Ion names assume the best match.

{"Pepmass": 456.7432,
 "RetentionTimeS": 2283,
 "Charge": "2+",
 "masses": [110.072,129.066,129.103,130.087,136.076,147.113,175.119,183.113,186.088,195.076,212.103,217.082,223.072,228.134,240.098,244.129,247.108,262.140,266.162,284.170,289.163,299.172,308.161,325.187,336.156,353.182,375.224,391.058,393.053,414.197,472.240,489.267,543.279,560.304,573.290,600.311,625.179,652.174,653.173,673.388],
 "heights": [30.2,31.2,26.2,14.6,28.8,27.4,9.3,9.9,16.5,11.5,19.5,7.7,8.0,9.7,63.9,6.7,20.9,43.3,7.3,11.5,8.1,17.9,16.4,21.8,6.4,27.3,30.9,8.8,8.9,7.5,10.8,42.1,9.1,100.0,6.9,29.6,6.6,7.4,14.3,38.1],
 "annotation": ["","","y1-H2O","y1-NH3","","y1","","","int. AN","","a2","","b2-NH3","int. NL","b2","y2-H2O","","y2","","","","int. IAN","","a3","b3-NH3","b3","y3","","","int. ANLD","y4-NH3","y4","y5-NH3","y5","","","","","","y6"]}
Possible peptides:
1. (pyro)-QQIANLDK | 99%
Mods: cyclisation to pyroglutamate on the N-terminus
Formula: C39H65N11O14
Calculated monoisotopic mass: 911.4712 Da
Share of listed intensity explained: 67%
Protein match: Ubiquitin carboxyl-terminal hydrolase 39 (USP39, Q53GS9)
Location: 200-207
Organism: Homo sapiens

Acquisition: Species of origin: Homo sapiens. Peptides were generated by digestion with trypsin. MS/MS fragmentation: HCD.